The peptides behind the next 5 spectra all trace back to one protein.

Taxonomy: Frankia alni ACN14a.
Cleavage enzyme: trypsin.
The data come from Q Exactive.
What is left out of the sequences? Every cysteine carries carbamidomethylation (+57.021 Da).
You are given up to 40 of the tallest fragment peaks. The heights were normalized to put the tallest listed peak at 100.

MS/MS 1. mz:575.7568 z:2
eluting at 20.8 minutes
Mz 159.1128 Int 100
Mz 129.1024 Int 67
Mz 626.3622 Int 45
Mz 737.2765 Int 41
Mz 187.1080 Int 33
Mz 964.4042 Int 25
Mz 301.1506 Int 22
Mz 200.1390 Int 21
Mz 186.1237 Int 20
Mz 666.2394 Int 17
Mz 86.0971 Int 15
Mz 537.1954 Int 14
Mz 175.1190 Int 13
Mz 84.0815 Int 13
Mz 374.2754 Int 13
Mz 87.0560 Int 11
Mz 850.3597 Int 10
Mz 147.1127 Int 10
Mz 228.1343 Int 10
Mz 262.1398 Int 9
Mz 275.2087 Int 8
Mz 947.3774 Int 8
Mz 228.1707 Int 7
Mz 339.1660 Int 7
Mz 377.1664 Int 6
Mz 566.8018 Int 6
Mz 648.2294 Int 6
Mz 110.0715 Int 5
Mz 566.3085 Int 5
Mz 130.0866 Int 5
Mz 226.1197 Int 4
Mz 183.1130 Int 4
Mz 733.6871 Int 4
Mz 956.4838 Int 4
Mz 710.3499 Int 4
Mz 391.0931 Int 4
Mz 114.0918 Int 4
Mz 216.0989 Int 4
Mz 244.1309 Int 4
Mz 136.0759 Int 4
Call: SVNLAECDDK (near certain, 99%)
Ions assigned: 147.1127: y1 +K | 262.1398: y2 +D | 377.1664: y3 +D | 537.1954: y4 +C | 666.2394: y5 +E | 737.2765: y6 +A | 850.3597: y7 +L | 964.4042: y8 +N | 187.1080: b2 +SV | 301.1506: b3 +N | 129.1024: y1-H2O | 130.0866: y1-NH3 | 244.1309: y2-H2O | 648.2294: y5-H2O | 947.3774: y8-NH3 | 159.1128: a2 | 200.1390: int(NL-CO) | 228.1343: int(NL) | 391.0931: int(CDD) | 84.0815: imm. K-NH3 | 86.0971: imm. L/I | 87.0560: imm. N

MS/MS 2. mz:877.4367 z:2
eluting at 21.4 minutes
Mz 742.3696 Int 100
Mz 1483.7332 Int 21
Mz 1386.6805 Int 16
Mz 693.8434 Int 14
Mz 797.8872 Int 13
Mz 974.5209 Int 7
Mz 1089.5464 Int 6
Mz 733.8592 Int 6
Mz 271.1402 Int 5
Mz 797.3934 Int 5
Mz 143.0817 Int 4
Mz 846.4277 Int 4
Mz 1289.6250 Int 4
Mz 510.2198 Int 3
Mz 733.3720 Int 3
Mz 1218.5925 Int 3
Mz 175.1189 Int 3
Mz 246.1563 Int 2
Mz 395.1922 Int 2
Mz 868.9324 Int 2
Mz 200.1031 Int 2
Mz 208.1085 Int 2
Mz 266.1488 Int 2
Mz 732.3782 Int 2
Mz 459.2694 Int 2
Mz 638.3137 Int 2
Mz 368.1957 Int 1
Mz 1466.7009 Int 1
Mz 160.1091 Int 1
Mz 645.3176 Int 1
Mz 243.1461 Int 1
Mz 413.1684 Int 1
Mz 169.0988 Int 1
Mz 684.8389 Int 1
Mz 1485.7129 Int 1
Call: AAQPPAEDKNCLNVAR (near certain, 99%)
Ions assigned: 175.1189: y1 +R | 246.1563: y2 +A | 459.2694: y4 +NV | 732.3782: y6 +CL | 846.4277: y7 +N | 974.5209: y8 +K | 1089.5464: y9 +D | 1218.5925: y10 +E | 1289.6250: y11 +A | 645.3176: y11(2+) | 1386.6805: y12 +P | 693.8434: y12(2+) | 1483.7332: y13 +P | 742.3696: y13(2+) | 143.0817: b2 +AA | 271.1402: b3 +Q | 368.1957: b4 +P | 684.8389: y12-H2O(2+) | 1466.7009: y13-NH3 | 733.3720: y13-H2O(2+) | 733.8592: y13-NH3(2+) | 797.3934: y14-H2O(2+) | 797.8872: y14-NH3(2+) | 243.1461: a3 | 169.0988: int(PA) | 200.1031: int(AQ) | 266.1488: int(PPA) | 395.1922: int(PPAE) | 413.1684: int(PAED) | 510.2198: int(PPAED) | 638.3137: int(PPAEDK)

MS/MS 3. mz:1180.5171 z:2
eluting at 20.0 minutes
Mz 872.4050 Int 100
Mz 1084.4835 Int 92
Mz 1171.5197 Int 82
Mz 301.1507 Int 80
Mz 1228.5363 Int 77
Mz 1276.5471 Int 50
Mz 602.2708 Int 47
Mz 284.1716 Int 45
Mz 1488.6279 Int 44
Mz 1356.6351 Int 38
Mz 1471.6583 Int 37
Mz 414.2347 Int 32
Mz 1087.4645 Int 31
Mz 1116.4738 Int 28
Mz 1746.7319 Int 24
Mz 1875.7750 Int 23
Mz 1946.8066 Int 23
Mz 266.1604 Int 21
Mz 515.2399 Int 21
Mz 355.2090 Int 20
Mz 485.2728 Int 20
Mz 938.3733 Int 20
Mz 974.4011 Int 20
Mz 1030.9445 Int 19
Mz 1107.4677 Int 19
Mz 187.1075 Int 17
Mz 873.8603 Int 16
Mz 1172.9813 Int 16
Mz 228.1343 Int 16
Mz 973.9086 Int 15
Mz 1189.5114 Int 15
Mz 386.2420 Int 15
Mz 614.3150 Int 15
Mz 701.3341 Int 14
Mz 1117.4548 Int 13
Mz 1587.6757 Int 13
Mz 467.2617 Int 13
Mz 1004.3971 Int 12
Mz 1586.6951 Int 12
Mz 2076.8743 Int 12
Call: SVNLAECDDKGSPDGNVSCAHK (near certain, 99%)
Ions assigned: 284.1716: y2 +HK | 355.2090: y3 +A | 515.2399: y4 +C | 602.2708: y5 +S | 701.3341: y6 +V | 872.4050: y8 +GN | 1084.4835: y10 +PD | 1171.5197: y11 +S | 1228.5363: y12 +G | 1356.6351: y13 +K | 1471.6583: y14 +D | 1586.6951: y15 +D | 1746.7319: y16 +C | 873.8603: y16(2+) | 1875.7750: y17 +E | 938.3733: y17(2+) | 1946.8066: y18 +A | 973.9086: y18(2+) | 1087.4645: y20(2+) +NL | 187.1075: b2 +SV | 301.1507: b3 +N | 414.2347: b4 +L | 485.2728: b5 +A | 614.3150: b6 +E | 1004.3971: b9 +CDD | 1189.5114: b11 +KG | 1276.5471: b12 +S | 1488.6279: b14 +PD | 2076.8743: b20 | 1107.4677: b21(2+) +H | 266.1604: y2-H2O | 467.2617: b5-H2O | 386.2420: a4 | 228.1343: int(NL)

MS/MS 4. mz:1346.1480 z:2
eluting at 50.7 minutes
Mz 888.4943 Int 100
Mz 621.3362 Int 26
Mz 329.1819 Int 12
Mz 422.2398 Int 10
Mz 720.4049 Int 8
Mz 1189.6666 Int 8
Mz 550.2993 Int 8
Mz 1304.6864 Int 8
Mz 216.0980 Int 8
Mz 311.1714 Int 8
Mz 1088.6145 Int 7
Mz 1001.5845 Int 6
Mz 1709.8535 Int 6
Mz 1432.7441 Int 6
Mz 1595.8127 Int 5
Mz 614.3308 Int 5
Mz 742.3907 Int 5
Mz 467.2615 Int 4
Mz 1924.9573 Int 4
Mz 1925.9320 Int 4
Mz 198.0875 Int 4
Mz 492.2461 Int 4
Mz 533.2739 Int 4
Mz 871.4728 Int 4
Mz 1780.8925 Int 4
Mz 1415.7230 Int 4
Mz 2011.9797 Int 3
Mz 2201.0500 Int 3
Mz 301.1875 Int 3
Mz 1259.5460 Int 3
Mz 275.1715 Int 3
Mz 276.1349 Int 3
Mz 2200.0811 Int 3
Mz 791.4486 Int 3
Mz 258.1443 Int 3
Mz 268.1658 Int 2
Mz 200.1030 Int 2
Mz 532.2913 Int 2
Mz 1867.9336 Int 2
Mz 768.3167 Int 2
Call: NTIYSTSGSANYQDTSIPAVAQFQK (near certain, 99%)
Ions assigned: 275.1715: y2 +QK | 422.2398: y3 +F | 550.2993: y4 +Q | 621.3362: y5 +A | 720.4049: y6 +V | 791.4486: y7 +A | 888.4943: y8 +P | 1001.5845: y9 +I | 1088.6145: y10 +S | 1189.6666: y11 +T | 1304.6864: y12 +D | 1432.7441: y13 +Q | 1595.8127: y14 +Y | 1709.8535: y15 +N | 1780.8925: y16 +A | 1867.9336: y17 +S | 1924.9573: y18 +G | 2011.9797: y19 +S | 216.0980: b2 +NT | 329.1819: b3 +I | 492.2461: b4 +Y | 1259.5460: b12 | 258.1443: y2-NH3 | 532.2913: y4-H2O | 533.2739: y4-NH3 | 871.4728: y8-NH3 | 1415.7230: y13-NH3 | 198.0875: b2-H2O | 311.1714: b3-H2O | 301.1875: a3 | 200.1030: int(AQ) | 268.1658: int(PAV) | 276.1349: int(QF) | 467.2615: int(PAVAQ) | 614.3308: int(PAVAQF)

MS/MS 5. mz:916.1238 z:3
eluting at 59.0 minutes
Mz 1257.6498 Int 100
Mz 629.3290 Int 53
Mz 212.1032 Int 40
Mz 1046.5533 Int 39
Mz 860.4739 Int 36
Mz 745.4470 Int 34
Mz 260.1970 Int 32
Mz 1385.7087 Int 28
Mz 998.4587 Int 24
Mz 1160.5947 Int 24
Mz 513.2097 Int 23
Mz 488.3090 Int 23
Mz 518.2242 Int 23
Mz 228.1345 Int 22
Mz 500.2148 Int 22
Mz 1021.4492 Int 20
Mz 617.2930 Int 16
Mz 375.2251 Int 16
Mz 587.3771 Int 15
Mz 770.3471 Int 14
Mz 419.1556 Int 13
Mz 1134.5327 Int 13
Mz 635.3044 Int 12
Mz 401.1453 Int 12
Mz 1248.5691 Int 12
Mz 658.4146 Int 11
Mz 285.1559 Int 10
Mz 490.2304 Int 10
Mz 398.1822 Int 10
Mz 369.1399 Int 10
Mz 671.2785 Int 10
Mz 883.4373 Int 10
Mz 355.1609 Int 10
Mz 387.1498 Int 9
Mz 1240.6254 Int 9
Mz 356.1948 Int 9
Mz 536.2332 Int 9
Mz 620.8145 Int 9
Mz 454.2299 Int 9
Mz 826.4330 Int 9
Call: EGYSVVEEQINLGAPNWDSAVLDLK (near certain, 99%)
Ions assigned: 260.1970: y2 +LK | 375.2251: y3 +D | 488.3090: y4 +L | 587.3771: y5 +V | 658.4146: y6 +A | 745.4470: y7 +S | 860.4739: y8 +D | 1046.5533: y9 +W | 1160.5947: y10 +N | 1257.6498: y11 +P | 629.3290: y11(2+) | 1385.7087: y13 +GA | 536.2332: b5 | 635.3044: b6 +V | 1021.4492: b9 +EEQ | 1134.5327: b10 +I | 1248.5691: b11 +N | 1240.6254: y11-NH3 | 620.8145: y11-NH3(2+) | 419.1556: b4-H2O | 518.2242: b5-H2O | 617.2930: b6-H2O | 212.1032: int(PN) | 228.1345: int(IN) | 285.1559: int(NLG) | 356.1948: int(QIN) | 369.1399: int(EEQ-H2O) | 387.1498: int(EEQ) | 398.1822: int(PNW) | 513.2097: int(PNWD) | 671.2785: int(PNWDSA)

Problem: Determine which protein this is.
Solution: Leu/Ile/Val/Thr-binding protein putative signal peptide (FRAAL1482, Q0RQN5).

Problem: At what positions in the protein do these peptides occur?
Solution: SVNLAECDDK (95-104), SVNLAECDDKGSPDGNVSCAHK (95-116), EGYSVVEEQINLGAPNWDSAVLDLK (227-251), NTIYSTSGSANYQDTSIPAVAQFQK (307-331), AAQPPAEDKNCLNVAR (400-415).

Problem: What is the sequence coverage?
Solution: 88 of 449 residues, which is 20%.